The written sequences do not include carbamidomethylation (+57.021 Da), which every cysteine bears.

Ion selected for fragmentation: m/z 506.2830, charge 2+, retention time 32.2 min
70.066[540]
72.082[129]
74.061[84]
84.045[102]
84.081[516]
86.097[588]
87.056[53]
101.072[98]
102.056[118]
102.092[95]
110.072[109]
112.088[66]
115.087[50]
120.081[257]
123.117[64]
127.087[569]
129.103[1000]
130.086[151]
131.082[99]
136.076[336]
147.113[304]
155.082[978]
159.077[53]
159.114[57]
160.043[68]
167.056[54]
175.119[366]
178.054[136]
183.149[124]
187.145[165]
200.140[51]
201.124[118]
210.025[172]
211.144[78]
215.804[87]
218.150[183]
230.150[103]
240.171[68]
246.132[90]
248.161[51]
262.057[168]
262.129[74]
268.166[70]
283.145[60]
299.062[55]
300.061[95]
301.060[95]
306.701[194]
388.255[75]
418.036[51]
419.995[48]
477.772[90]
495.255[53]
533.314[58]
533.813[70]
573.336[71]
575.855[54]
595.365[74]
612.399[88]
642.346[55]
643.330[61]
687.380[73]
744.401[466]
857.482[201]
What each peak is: 70.066: imm(P), 84.081: imm(K-NH3), 86.097: imm(L/I), 87.056: imm(N), 127.087: a2, 129.103: y1-H2O, 130.086: y1-NH3, 147.113: y1, 155.082: b2, 183.149: internal PL-CO, 200.140: y2-H2O, 201.124: y2-NH3, 211.144: internal PL, 218.150: y2, 230.150: y5^2+, 240.171: a3, 268.166: b3, 388.255: y4, 477.772: y10^2+, 573.336: y6, 687.380: y7, 744.401: y8, 857.482: y9
Putative peptide: GPLGNNAGLAK
Conf.: very strong
Other contenders: none in contention
PTMs: none
Formula: C43H74N14O14
Precursor error: +0.5 ppm
Intensity explained: 60%
Bonds covered: 9 of 10
Measured neutral mass: 1010.551 Da

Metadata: The sample originates from Ectocarpus siliculosus. Experimental condition: strain: Ec32; material: histones from isolated nuclei; extract: acid-extracted histones, SDS-PAGE gel band, protease digest. The proteins were cleaved with trypsin. Which instrument and fragmentation? Q Exactive HF-X and HCD.